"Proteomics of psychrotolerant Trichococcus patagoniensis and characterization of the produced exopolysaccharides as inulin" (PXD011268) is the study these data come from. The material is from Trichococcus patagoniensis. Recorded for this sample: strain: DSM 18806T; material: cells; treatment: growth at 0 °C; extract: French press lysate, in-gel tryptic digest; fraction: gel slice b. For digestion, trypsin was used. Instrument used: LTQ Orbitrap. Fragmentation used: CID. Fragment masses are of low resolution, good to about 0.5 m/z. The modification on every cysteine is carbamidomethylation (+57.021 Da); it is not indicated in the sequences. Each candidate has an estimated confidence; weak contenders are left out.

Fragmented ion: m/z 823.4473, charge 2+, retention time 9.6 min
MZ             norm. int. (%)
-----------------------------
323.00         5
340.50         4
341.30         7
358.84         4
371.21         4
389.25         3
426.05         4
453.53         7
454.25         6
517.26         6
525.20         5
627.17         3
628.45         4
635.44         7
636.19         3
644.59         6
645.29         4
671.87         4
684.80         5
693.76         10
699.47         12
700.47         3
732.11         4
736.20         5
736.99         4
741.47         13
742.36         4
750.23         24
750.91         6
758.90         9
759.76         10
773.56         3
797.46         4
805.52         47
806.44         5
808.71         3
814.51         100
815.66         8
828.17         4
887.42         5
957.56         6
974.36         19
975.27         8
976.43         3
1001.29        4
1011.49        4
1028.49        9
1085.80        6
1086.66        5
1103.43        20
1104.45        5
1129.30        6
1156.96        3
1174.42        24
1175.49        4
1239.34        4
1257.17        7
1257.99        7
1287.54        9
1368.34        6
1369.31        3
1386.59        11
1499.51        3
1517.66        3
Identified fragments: 389.25: y3; 517.26: y4; 645.29: y5; 887.42: y7; 974.36: y8; 1103.43: y9; 1174.42: y10; 1287.54: y11; 758.90: y13^2; 358.84: b3; 1001.29: b9; 1129.30: b10; 1386.59: b12; 693.76: b12^2; 1499.51: b13; 627.17: y5-18; 699.47: y12-18^2; 454.25: b4-18; 525.20: b5-18; 1239.34: b11-18; 750.23: b13^2 or y13-18^2; 814.51: prec-18^2; 975.27: y8 M+1; 1104.45: y9 M+1; 1175.49: y10 M+1
Candidate: ETQIAESNKQKELK
Conf.: secure
Could also be: none in contention
Modifications: none; Formula: C69H120N20O26; Calculated mass: 1644.8683 Da; Mass error: +7.2 ppm; Bond coverage: 11 of 13; Protein's organism: Trichococcus patagoniensis; Order not shown by the fragments: T2-Q3, N8-K9